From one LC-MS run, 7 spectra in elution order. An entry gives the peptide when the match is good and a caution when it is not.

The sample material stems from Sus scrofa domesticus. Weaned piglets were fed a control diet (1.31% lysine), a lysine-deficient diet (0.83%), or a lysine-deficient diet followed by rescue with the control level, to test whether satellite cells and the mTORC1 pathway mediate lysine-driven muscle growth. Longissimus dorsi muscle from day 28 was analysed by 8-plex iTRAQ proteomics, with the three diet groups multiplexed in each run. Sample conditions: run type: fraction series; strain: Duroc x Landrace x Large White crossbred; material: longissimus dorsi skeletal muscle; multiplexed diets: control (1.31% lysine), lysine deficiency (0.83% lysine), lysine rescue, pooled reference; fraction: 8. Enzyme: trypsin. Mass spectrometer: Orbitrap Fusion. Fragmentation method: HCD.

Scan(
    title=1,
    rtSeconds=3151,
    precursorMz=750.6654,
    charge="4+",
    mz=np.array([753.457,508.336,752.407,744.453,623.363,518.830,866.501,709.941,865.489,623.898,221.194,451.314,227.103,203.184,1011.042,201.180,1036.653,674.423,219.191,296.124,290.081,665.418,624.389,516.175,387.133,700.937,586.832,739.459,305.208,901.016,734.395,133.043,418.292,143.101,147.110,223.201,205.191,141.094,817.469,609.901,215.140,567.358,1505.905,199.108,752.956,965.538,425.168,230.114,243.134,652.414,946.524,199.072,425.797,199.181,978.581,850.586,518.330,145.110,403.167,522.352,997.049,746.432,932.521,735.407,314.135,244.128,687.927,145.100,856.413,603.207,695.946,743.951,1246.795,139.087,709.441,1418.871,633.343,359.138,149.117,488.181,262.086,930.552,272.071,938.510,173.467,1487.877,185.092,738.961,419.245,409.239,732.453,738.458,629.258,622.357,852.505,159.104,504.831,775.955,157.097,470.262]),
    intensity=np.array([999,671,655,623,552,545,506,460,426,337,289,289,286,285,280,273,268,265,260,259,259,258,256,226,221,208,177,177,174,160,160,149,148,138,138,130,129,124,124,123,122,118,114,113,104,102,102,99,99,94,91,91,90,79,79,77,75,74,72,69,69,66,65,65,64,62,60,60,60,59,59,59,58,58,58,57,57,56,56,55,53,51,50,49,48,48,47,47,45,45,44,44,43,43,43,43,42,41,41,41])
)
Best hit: (itraq8)-LK(itraq8)GEPLTASPEC(cam)EIIEDGK(itraq8) picked at isotope +1 [0.99]
Monoisotopic mass: 2997.6461 Da
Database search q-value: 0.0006
Ion assignments: y1 451.31; y2 508.34; y3 623.36; y4 752.41; y5 865.49; y6 978.58; b1 418.29; b2 850.59; b2++ 425.80; b4 1036.65; b4++ 518.83; b5++ 567.36; b6 1246.80; b6++ 623.90; b7++ 674.42; b8 1418.87; b8++ 709.94; b9 1505.91; b9++ 753.46; b11++ 866.50; b12++ 946.52; b13++ 1011.04; y4-H2O 734.40; b7-H2O++ 665.42; b8-H2O++ 700.94; b9-H2O 1487.88; b9-H2O++ 744.45; int(SP-CO) 157.10; int(SP) 185.09; int(EP-CO) 199.11; int(LT) 215.14; int(EP) 227.10; int(EI) 243.13; int(EC(cam)-CO) 262.09; int(EC(cam)-H2O) 272.07; int(EC(cam)) 290.08; int(SPE-H2O) 296.12; int(SPE) 314.14; int(PEC(cam)) 387.13; int(PEC(cam)E) 516.18; int(PEC(cam)EI) 629.26; imm. C(cam) 133.04

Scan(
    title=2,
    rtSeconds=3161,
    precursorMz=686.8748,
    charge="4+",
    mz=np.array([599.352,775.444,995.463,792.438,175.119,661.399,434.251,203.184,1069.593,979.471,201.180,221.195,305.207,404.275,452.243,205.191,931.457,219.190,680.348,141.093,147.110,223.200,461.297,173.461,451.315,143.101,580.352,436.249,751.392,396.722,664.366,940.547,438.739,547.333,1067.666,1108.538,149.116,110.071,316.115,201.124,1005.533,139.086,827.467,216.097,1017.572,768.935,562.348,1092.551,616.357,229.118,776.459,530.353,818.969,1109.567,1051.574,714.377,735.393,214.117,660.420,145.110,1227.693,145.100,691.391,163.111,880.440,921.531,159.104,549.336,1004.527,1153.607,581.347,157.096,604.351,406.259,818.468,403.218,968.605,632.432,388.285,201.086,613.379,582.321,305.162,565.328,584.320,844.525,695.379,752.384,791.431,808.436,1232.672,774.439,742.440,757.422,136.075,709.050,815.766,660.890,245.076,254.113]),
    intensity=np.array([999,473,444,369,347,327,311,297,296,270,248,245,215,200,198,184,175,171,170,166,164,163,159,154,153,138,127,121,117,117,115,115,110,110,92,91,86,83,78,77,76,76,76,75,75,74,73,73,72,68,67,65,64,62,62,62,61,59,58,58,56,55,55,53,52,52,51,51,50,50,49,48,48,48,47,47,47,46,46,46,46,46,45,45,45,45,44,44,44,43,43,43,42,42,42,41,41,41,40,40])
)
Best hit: (itraq8)-M(ox)LDAEDIVNTPK(itraq8)PDEK(itraq8) picked at isotope +1 [0.90] or (itraq8)-M(ox)LDAEDIVN(deam)TPK(itraq8)PDEK(itraq8) [0.05]
Either deamidation, or the instrument picked a heavier isotope.
Monoisotopic mass: 2742.4878 Da
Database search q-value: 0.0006
Ion assignments (first sequence): y1 451.32; y2 580.35; y3 695.38; y4 792.44; y4++ 396.72; y6++ 661.40; y8++ 768.94; y9++ 818.47; b1 452.24; b2 565.33; b3 680.35; b4 751.39; b5 880.44; b6 995.46; b7 1108.54; y2-H2O 562.35; y4-H2O 774.44; y5-NH3++ 604.35; b3-CH4SO 616.36; b6-CH4SO 931.46; intact tag 305.21; y4-H2O 13C 775.44; y9++ 13C 818.97

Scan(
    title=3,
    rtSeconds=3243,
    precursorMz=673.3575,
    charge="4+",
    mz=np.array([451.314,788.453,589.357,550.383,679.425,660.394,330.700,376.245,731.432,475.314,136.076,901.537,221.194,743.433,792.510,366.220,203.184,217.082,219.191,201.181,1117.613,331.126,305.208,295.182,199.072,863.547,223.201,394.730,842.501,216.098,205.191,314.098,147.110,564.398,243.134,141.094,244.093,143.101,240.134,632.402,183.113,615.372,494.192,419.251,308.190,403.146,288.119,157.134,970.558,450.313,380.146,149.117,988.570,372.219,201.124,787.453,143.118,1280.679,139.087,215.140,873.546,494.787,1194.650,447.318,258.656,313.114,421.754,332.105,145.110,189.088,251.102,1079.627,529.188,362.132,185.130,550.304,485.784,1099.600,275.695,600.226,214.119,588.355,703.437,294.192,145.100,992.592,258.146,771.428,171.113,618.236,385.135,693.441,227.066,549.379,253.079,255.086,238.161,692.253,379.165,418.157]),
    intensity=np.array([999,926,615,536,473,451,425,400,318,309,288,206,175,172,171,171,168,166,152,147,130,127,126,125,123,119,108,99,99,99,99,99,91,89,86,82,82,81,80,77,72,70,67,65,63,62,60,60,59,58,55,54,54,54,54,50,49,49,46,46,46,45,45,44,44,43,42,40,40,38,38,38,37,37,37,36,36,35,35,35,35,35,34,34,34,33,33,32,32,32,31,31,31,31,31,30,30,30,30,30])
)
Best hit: (itraq8)-AVNAAGLSEYSQDSEAIEVK(itraq8) picked at isotope +1 [0.98]
Monoisotopic mass: 2688.4068 Da
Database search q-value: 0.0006
Ion assignments: y1 451.31; y2 550.38; y2++ 275.70; y3 679.43; y4 792.51; y5 863.55; y6 992.59; y7 1079.63; y8 1194.65; b1 376.25; b2 475.31; b3 589.36; b4 660.39; b5 731.43; b6 788.45; b7 901.54; b8 988.57; b9 1117.61; b10 1280.68; b6-NH3 771.43; b8-H2O 970.56; b9-H2O 1099.60; a2 447.32; a4 632.40; a5 703.44; a7 873.55; int(GL-CO) 143.12; int(GL) 171.11; int(LS-H2O) 183.11; int(SE-CO) 189.09; int(SE-H2O) 199.07; int(LS) 201.12; int(VN) 214.12; int(IE-CO) 215.14; int(SQ) 216.10; int(SE) 217.08; int(GLS-H2O) 240.13; int(IE) 243.13; int(QD) 244.09; int(YS) 251.10; int(GLS) 258.15; int(SEA) 288.12; int(DSE-H2O) 314.10; int(DSE) 332.11; int(SEY-H2O) 362.13; int(SEY) 380.15; int(DSEA) 403.15; int(SQDS) 418.16; imm. Y 136.08

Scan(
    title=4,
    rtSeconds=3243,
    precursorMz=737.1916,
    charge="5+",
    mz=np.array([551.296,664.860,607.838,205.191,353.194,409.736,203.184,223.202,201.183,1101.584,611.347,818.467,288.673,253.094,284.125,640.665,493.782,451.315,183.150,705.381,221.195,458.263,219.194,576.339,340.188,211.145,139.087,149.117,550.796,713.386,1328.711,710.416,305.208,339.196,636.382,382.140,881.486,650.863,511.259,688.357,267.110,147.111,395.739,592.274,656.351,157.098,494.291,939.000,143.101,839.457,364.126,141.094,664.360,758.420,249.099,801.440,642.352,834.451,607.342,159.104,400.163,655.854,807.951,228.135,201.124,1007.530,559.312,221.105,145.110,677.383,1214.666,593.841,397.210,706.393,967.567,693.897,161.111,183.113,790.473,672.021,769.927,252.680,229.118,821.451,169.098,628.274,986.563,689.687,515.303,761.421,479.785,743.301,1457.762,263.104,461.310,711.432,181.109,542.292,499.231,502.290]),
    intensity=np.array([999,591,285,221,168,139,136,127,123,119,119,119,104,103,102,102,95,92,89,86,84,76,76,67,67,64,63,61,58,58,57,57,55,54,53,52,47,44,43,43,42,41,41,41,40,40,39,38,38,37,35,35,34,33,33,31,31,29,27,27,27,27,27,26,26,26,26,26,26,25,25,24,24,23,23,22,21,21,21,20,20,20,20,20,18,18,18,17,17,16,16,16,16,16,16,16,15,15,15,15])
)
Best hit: (itraq8)-RDELPADLNPLEHDFVEDK(itraq8)EVC(cam)K(itraq8) picked at isotope +1 [0.99]
Monoisotopic mass: 3679.9284 Da
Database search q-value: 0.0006
Ion assignments: y1 451.32; y2 611.35; y3 710.42; y4 839.46; y5++ 636.38; y6++ 693.90; y7++ 758.42; y8++ 807.95; y9++ 881.49; y10++ 939.00; y11++ 1007.53; y11+++ 672.02; b1 461.31; b2 576.34; b2++ 288.67; b3 705.38; b3++ 353.19; b4 818.47; b4++ 409.74; b5++ 458.26; b6 986.56; b6++ 493.78; b7 1101.58; b7++ 551.30; b8 1214.67; b8++ 607.84; b9 1328.71; b9++ 664.86; b10++ 713.39; b11++ 769.93; b12++ 834.45; b14+++ 640.67; b15+++ 689.69; y4-H2O 821.45; b2-NH3 559.31; b3-NH3 688.36; b4-NH3 801.44; b7-H2O++ 542.29; b9-H2O++ 655.85; b9-NH3++ 656.35; b11-NH3++ 761.42; a3 677.38; a4 790.47; int(PA) 169.10; int(LP-CO) 183.15; int(DL-CO) 201.12; int(LP) 211.15; int(LN) 228.14; int(DL) 229.12; int(EH-H2O) 249.10; int(HD) 253.09; int(DF) 263.10; int(EH) 267.11; int(PAD) 284.13; int(ELP) 340.19; int(LPAD) 397.21; int(HDF) 400.16; int(HDFV) 499.23; int(PLEHD) 592.27

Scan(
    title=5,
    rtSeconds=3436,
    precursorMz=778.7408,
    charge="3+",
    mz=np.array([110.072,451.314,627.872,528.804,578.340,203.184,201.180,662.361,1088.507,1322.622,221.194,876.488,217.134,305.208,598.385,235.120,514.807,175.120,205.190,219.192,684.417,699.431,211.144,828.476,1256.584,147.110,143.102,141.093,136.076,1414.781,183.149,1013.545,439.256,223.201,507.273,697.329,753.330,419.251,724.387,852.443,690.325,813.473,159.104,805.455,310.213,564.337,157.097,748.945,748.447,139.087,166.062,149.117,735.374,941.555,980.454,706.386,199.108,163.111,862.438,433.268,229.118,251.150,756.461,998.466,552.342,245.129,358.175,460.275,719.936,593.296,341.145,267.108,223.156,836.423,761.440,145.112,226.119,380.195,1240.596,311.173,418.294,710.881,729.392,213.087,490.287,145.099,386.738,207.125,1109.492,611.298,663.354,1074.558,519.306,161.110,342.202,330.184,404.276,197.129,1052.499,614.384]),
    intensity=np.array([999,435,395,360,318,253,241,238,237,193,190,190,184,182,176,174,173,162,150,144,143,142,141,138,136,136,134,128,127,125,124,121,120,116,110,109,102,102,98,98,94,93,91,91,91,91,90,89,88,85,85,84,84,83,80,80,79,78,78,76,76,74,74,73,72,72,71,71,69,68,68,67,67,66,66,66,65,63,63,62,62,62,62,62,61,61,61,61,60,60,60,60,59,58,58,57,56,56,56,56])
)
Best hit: (itraq8)-NAYEESLEH(ox)LETFK(itraq8) [0.70]
Ion assignments: y1 451.31; y2 598.39; y3 699.43; y4 828.48; y5 941.56; b1 419.25; b2 490.29; b6 998.47; b8 1240.60; b9++ 697.33; b6-H2O 980.45; imm. H 110.07; imm. Y 136.08

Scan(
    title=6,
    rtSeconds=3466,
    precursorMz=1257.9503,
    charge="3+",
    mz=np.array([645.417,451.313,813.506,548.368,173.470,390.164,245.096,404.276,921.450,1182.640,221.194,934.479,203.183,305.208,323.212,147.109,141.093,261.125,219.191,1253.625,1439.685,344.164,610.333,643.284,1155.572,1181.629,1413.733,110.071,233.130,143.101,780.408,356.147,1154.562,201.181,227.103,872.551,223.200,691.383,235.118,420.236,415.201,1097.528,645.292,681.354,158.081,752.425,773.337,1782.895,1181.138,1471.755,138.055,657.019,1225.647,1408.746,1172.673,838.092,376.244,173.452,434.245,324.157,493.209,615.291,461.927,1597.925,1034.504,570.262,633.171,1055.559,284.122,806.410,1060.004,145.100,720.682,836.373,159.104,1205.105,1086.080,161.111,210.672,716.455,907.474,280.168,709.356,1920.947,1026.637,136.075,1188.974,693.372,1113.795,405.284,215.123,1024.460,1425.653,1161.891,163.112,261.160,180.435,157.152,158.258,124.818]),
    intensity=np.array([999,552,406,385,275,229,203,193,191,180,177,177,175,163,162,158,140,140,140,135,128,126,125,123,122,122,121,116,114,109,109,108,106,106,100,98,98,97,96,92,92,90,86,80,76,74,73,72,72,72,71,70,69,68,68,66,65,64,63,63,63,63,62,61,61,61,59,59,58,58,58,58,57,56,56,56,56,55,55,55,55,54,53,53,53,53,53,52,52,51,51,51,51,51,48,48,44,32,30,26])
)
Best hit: (itraq8)-VSAENEYGVGEPYEMPEPM(ox)VATEQPAPPK(itraq8) picked at isotope +1 [0.30] or (itraq8)-VSAENEYGVGEPYEM(ox)PEPMVATEQPAPPK(itraq8) picked at isotope +1 [0.25] or (itraq8)-VSAENEYGVGEP(ox)YEMPEPMVATEQPAPPK(itraq8) picked at isotope +1 [0.10] or (itraq8)-VSAENEYGVGEPYEMP(ox)EPMVATEQPAPPK(itraq8) picked at isotope +1 [0.10]
The site of the modification is ambiguous.
Ion assignments (first sequence): y1 451.31; y2 548.37; y3 645.42; y3++ 323.21; y4 716.46; y5 813.51; b1 404.28; b4 691.38; b6 934.48; b7 1097.53; b8 1154.56; b9 1253.63; b11 1439.69; y9-NH3 1225.65; y11-NH3 1471.76; int(GEP) 284.12; int(EPY) 390.16; imm. Y 136.08; intact tag 305.21; b8 13C 1155.57

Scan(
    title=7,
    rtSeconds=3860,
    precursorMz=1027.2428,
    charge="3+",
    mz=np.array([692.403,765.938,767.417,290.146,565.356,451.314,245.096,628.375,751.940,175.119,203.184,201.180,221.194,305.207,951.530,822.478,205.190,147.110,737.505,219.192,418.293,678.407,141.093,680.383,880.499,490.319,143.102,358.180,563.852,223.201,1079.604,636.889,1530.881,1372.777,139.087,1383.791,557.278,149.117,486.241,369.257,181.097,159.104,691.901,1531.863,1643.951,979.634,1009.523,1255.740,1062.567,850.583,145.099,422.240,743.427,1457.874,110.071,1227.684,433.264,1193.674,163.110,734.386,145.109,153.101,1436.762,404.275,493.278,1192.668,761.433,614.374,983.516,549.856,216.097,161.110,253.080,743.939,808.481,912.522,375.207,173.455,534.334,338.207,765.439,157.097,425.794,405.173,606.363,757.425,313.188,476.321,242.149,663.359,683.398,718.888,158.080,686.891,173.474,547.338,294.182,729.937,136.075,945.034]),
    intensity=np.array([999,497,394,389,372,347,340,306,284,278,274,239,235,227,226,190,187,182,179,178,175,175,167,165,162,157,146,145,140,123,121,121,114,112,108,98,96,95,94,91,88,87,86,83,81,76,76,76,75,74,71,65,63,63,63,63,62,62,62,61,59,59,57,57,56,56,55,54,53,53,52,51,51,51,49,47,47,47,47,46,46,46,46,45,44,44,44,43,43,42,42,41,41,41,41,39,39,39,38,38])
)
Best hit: (itraq8)-K(itraq8)IEFEQFLPM(ox)LQAISN(deam)NK(itraq8) [0.80] or (itraq8)-K(itraq8)IEFEQFLP(ox)MLQAISN(deam)NK(itraq8) [0.20]
The site of the modification is ambiguous.
Ion assignments (first sequence): y1 451.31; y2 565.36; y3 680.38; y4 767.42; y5 880.50; y6 951.53; y7 1079.60; y8 1192.67; y10 1436.76; y10++ 718.89; b1 737.51; b1++ 369.26; b2 850.58; b2++ 425.79; b3 979.63; b3++ 490.32; b4++ 563.85; b5 1255.74; b5++ 628.38; b6 1383.79; b6++ 692.40; b7 1530.88; b7++ 765.94; b8 1643.95; b8++ 822.48; y3-NH3 663.36; y4-H2O++ 375.21; y7-NH3 1062.57; b6-H2O++ 683.40; b7-NH3++ 757.43; int(LQ) 242.15; int(PM(ox)) 245.10; int(FEQ) 405.17; y8 13C 1193.67